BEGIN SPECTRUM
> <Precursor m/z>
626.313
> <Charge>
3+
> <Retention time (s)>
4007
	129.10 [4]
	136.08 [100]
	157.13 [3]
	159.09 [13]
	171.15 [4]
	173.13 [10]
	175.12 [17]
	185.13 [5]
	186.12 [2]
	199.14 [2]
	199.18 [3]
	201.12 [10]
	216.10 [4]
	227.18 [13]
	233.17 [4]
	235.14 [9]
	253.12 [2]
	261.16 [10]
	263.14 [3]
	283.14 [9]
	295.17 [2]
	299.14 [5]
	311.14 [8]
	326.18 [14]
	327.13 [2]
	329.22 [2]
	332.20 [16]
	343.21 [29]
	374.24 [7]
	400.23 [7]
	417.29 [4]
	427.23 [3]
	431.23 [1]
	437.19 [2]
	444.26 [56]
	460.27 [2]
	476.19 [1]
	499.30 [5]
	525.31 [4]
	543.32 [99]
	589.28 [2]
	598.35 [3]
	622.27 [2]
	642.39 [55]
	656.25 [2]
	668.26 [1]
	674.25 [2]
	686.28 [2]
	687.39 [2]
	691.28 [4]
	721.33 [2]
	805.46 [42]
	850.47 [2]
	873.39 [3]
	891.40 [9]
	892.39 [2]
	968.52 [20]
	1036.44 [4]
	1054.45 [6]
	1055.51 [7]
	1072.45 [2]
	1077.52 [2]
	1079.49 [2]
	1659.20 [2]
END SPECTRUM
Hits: {"LSWGYNTSYYVVTPAR": "firm"}
Mods: none | Elemental formula: C88H125N21O25 | Calculated monoisotopic mass: 1875.9155 Da | Matched intensity: 77% | Bond coverage: 9 of 15 | From protein: PH domain-containing protein (SMACR_06313, A0A8S9A2Y7) | Location: 321-336 | Organism: Sordaria macrospora | Stretches of unproven order: L1-S2, W3-N6, T7-S8, P14-A15
Explained peaks: y1 at 175.12; y3 at 343.21; y4 at 444.26; y5 at 543.32; y6 at 642.39; y7 at 805.46; y8 at 968.52; b2 at 201.12; b6 at 721.33; y3-NH3 at 326.18; y4-NH3 at 427.23; y5-H2O at 525.31; b5-H2O at 589.28; b8-H2O at 891.40; b8-NH3 at 892.39; b9-H2O at 1054.45; a2 at 173.13; int(VV-CO) at 171.15; int(VV) at 199.14; int(NT) at 216.10; int(YV-CO) at 235.14; int(YV) at 263.14; int(YY-CO) at 299.14; int(YY) at 327.13; Imm-Y at 136.08; Imm-W at 159.09

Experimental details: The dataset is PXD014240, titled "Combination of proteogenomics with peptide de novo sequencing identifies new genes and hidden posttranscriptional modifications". Sample origin: Sordaria macrospora. The sample: strain: R19027 (wild type); genotype: wild type; genome: PRJNA391581; material: mycelium; time: 7 days; medium: BMM liquid medium; method: trypsin digestion, pH 8. Enzyme used for proteolysis: trypsin.